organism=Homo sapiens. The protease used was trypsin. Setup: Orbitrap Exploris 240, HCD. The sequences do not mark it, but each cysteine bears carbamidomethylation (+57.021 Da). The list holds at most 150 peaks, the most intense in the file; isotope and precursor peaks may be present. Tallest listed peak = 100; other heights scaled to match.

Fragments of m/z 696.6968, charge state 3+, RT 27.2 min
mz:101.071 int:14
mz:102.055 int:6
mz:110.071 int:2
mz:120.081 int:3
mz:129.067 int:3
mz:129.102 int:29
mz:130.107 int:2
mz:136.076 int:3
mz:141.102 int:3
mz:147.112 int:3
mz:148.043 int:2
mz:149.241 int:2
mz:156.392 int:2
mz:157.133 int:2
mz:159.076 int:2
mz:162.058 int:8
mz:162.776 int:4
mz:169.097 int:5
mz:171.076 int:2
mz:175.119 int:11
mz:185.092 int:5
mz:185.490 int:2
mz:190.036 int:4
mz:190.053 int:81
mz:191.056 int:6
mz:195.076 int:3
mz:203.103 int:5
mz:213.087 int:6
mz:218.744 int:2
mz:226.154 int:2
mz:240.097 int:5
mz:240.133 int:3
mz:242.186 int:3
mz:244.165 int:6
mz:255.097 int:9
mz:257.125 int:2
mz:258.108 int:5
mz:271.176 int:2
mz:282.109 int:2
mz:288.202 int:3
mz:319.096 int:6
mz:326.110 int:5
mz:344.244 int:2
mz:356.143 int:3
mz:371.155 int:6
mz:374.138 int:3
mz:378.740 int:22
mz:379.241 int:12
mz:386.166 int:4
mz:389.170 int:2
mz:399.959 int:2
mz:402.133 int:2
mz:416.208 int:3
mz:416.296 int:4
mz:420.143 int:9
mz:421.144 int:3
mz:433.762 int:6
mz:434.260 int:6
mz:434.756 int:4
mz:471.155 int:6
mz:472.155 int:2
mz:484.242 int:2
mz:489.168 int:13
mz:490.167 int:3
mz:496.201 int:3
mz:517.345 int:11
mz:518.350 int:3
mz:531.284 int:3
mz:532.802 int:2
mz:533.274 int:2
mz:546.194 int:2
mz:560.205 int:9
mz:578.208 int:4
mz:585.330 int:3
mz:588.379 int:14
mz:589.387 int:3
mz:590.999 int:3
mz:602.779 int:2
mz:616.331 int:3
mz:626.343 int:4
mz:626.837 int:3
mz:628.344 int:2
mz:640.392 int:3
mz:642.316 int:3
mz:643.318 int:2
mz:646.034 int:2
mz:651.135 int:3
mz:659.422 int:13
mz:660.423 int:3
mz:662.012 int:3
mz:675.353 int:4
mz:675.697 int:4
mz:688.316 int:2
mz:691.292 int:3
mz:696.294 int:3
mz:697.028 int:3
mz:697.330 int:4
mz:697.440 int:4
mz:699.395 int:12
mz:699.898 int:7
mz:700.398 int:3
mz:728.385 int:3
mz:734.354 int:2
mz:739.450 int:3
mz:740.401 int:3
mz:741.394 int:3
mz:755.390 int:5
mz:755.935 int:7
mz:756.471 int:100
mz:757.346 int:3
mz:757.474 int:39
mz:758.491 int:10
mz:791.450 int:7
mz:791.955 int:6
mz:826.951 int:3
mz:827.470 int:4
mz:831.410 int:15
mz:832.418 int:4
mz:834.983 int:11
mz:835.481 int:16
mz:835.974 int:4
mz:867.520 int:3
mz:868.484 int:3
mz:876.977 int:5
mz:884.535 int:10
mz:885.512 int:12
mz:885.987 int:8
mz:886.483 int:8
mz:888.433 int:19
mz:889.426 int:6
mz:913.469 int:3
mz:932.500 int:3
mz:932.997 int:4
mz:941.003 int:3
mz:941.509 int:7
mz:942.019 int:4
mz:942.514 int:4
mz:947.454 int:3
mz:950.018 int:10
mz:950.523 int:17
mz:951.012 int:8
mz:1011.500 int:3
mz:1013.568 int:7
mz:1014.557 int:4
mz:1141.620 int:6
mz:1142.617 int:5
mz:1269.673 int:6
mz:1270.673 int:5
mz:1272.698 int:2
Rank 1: [Acetyl]-M[Oxidation]ETSALKQQEQPAATKIR - 99%
PTMs: acetylation on the N-terminus and oxidation on M1
Calculated monoisotopic mass: 2087.0681 Da
Error: +0.2 ppm
Matched intensity: 67%
Backbone bonds with an ion: 17 of 17
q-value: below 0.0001
Source protein: Replication factor C subunit 5 (RFC5, P40937)
Residues: 1-18
Neutral mass: 2087.069 Da
Stretches of unproven order: none
Fragment matches:
101.071 immonium Q
102.055 immonium E
141.102 int. PA-CO
159.076 int. SA
162.058 a1
169.097 int. PA
175.119 y1
190.053 b1
191.056 b1 M+1
240.097 int. QE-H2O
240.133 int. PAA
242.186 int. LK
255.097 b2-CH4SO
257.125 int. QQ
258.108 int. QE
271.176 y2-NH3
288.202 y2
319.096 b2
356.143 b3-CH4SO
378.740 y7++
379.241 y7++ M+1
386.166 int. QQE
402.133 b3-H2O
416.296 y3
420.143 b3
421.144 b3 M+1
433.762 y8-H2O++
434.260 y8-NH3++
489.168 b4-H2O
490.167 b4-H2O M+1
517.345 y4
518.350 y4 M+1
560.205 b5-H2O
578.208 b5
588.379 y5
589.387 y5 M+1
602.779 b10++
626.343 y11-H2O++
626.837 y11-NH3++
659.422 y6
660.423 y6 M+1
691.292 b6
699.395 y12++
699.898 y12++ M+1
700.398 y12++ M+2
739.450 y7-NH3
755.390 b7-CH4SO
755.935 y13++
756.471 y7
757.474 y7 M+1
791.450 y14++
791.955 y14++ M+1
834.983 y15++
835.481 y15++ M+1
867.520 y8-NH3
876.977 y16-NH3++
884.535 y8
885.512 y16++
941.003 y17-H2O++
941.509 y17-NH3++
942.019 y17-NH3++ M+1
942.514 y17-NH3++ M+2
947.454 b8
950.018 y17++
950.523 y17++ M+1
1013.568 y9
1141.620 y10
1142.617 y10 M+1
1269.673 y11
1270.673 y11 M+1